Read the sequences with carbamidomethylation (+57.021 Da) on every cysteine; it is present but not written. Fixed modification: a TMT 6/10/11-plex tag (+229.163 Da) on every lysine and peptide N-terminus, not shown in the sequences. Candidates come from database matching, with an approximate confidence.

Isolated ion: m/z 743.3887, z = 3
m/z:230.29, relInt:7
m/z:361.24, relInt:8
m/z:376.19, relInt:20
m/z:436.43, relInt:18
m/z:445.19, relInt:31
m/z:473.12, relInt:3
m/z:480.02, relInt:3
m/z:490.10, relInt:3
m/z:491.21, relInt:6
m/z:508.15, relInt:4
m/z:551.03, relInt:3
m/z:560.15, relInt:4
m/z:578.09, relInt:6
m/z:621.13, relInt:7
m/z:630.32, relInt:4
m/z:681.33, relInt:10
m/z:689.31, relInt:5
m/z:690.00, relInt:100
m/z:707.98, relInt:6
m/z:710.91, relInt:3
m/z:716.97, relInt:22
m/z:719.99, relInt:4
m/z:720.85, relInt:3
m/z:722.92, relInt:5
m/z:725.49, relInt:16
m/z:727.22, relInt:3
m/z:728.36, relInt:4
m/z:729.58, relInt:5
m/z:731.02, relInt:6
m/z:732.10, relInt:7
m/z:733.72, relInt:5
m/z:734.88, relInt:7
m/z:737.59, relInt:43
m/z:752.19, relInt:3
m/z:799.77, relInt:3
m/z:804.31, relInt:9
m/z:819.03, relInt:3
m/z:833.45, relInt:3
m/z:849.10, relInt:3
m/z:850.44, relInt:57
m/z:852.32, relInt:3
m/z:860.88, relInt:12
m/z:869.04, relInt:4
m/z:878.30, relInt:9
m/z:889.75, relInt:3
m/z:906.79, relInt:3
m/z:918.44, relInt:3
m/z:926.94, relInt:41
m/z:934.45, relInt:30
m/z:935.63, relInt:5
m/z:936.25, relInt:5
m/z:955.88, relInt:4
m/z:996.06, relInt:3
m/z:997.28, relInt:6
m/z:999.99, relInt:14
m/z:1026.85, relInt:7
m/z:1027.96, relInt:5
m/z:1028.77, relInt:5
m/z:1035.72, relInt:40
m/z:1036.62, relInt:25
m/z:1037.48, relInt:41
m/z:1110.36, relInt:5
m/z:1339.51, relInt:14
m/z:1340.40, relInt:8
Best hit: MFLNDFLNDQNRDK
P(correct): 99%
Could also be: -
Mods: only the fixed ones
Bond coverage: 8 of 13
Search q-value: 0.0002
From protein: Hydroxymethylglutaryl-CoA synthase, cytoplasmic (Hmgcs1, Q8JZK9)
Protein positions: 278-291
Precursor neutral mass: 2227.144 Da
Matched peaks:
m/z:230.29, relInt:7, annotation:none
m/z:361.24, relInt:8, annotation:b1
m/z:376.19, relInt:20, annotation:y1
m/z:436.43, relInt:18, annotation:none
m/z:445.19, relInt:31, annotation:y5^2+
m/z:473.12, relInt:3, annotation:y2-H2O
m/z:480.02, relInt:3, annotation:none
m/z:490.10, relInt:3, annotation:none
m/z:491.21, relInt:6, annotation:y2
m/z:508.15, relInt:4, annotation:b2
m/z:551.03, relInt:3, annotation:none
m/z:560.15, relInt:4, annotation:none
m/z:578.09, relInt:6, annotation:none
m/z:621.13, relInt:7, annotation:none
m/z:630.32, relInt:4, annotation:y3-NH3
m/z:681.33, relInt:10, annotation:y9-NH3^2+ or y9-H2O^2+
m/z:689.31, relInt:5, annotation:none
m/z:690.00, relInt:100, annotation:y9^2+
m/z:707.98, relInt:6, annotation:none
m/z:710.91, relInt:3, annotation:none
m/z:716.97, relInt:22, annotation:none
m/z:719.99, relInt:4, annotation:none
m/z:720.85, relInt:3, annotation:none
m/z:722.92, relInt:5, annotation:none
m/z:725.49, relInt:16, annotation:b10-H2O^2+
m/z:727.22, relInt:3, annotation:none
m/z:728.36, relInt:4, annotation:none
m/z:729.58, relInt:5, annotation:none
m/z:731.02, relInt:6, annotation:none
m/z:732.10, relInt:7, annotation:none
m/z:733.72, relInt:5, annotation:none
m/z:734.88, relInt:7, annotation:none
m/z:737.59, relInt:43, annotation:parent-H2O^3+
m/z:752.19, relInt:3, annotation:none
m/z:799.77, relInt:3, annotation:none
m/z:804.31, relInt:9, annotation:y11^2+
m/z:819.03, relInt:3, annotation:none
m/z:833.45, relInt:3, annotation:none
m/z:849.10, relInt:3, annotation:none
m/z:850.44, relInt:57, annotation:b5
m/z:852.32, relInt:3, annotation:none
m/z:860.88, relInt:12, annotation:none
m/z:869.04, relInt:4, annotation:none
m/z:878.30, relInt:9, annotation:none
m/z:889.75, relInt:3, annotation:none
m/z:906.79, relInt:3, annotation:none
m/z:918.44, relInt:3, annotation:none
m/z:926.94, relInt:41, annotation:b13^2+
m/z:934.45, relInt:30, annotation:y13^2+
m/z:935.63, relInt:5, annotation:none
m/z:936.25, relInt:5, annotation:none
m/z:955.88, relInt:4, annotation:none
m/z:996.06, relInt:3, annotation:none
m/z:997.28, relInt:6, annotation:b6
m/z:999.99, relInt:14, annotation:none
m/z:1026.85, relInt:7, annotation:none
m/z:1027.96, relInt:5, annotation:none
m/z:1028.77, relInt:5, annotation:none
m/z:1035.72, relInt:40, annotation:none
m/z:1036.62, relInt:25, annotation:none
m/z:1037.48, relInt:41, annotation:none
m/z:1110.36, relInt:5, annotation:none
m/z:1339.51, relInt:14, annotation:b9
m/z:1340.40, relInt:8, annotation:b9 iso1

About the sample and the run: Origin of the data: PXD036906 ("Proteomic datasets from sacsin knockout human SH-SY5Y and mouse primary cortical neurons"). Sample: Mus musculus. For digestion, trypsin was used. Ions fragmented via CID. Expect fragment mass errors of up to 0.5 m/z.